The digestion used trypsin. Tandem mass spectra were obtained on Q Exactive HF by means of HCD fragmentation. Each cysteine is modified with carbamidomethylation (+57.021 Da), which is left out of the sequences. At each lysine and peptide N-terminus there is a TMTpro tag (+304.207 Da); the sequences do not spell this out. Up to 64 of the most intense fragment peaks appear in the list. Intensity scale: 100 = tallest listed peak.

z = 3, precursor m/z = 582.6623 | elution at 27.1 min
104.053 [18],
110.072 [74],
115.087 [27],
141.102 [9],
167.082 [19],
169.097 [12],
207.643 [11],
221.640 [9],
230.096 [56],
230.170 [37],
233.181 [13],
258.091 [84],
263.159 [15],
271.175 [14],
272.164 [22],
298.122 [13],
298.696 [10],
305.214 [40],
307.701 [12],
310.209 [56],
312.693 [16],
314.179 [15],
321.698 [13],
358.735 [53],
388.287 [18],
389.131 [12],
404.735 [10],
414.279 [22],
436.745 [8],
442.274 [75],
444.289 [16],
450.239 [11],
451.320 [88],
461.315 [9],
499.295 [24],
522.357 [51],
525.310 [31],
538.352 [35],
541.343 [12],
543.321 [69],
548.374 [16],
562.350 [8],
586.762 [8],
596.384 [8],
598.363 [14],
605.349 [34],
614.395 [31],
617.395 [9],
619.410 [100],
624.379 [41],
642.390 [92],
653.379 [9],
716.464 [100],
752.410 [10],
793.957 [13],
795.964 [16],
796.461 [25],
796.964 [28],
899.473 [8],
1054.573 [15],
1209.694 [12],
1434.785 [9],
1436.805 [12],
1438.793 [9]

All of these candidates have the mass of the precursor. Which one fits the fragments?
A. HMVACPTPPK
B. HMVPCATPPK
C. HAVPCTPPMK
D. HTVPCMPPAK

The answer is D. Matched ions (b and y): 4 for A, 4 for B, 3 for C and 14 for D.

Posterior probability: 0.99
Explained peaks:
- 104.053: immonium M
- 110.072: immonium H
- 141.102: int. PA-CO
- 169.097: int. PA
- 221.640: b1++
- 230.096: int. PC-CO
- 258.091: int. PC
- 263.159: b2-H2O++
- 272.164: b2++
- 305.214: cleaved tag
- 310.209: y3++
- 312.693: b3-H2O++
- 321.698: b3++
- 358.735: y4++
- 389.131: int. PCM
- 414.279: a1+
- 442.274: b1+
- 450.239: b5++
- 451.320: y1+
- 522.357: y2+
- 525.310: b2-H2O+
- 543.321: b2+
- 614.395: a3+
- 619.410: y3+
- 624.379: b3-H2O+
- 642.390: b3+
- 716.464: y4+
- 899.473: b5+